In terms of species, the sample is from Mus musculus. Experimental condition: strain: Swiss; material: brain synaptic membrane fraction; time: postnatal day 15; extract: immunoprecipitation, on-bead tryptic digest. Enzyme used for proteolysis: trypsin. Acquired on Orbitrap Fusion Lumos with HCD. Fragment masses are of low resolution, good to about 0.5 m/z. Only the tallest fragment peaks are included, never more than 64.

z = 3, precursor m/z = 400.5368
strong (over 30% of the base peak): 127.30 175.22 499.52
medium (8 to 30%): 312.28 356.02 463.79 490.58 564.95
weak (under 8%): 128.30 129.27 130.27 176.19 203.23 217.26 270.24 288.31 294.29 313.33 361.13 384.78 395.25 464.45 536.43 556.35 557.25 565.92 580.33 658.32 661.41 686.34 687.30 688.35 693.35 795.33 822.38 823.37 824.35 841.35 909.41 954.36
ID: AMASELREHR, secure, 99%
Modified residues: none | Formula: C48H82N18O16S | Monoisotopic mass: 1198.5877 Da | Mass error: +0.7 ppm | Explained intensity: 66% | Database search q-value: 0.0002 | Source protein: PH and SEC7 domain-containing protein 1 (Psd, Q5DTT2) | Residues: 913-922 | Observed mass: 1198.589 Da | Stretches of unproven order: S4-E5, L6-E8
Ions assigned:
- 175.22: y1 +R
- 312.28: y2 +H
- 356.02: y5 2+ +LRE
- 463.79: y7 2+ +SE
- 499.52: y8 2+ +A
- 564.95: y9 2+ +M
- 203.23: b2 +AM
- 490.58: y8-H2O 2+ or b5